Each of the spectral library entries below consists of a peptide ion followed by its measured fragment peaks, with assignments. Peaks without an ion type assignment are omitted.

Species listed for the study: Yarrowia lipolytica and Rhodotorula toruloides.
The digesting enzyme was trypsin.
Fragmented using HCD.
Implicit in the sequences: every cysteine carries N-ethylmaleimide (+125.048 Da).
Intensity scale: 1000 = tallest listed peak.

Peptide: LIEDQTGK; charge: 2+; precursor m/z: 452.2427
129.102: 32 y1-H2O
147.112: 30 y1
199.179: 635 a2
204.133: 50 y2
227.174: 111 b2
305.181: 89 y3
416.217: 29 y4-NH3
433.240: 59 y4
474.183: 34 int EDQT
548.268: 127 y5
659.300: 141 y6-H2O
677.309: 1000 y6
790.389: 197 y7
Certainty: 0.99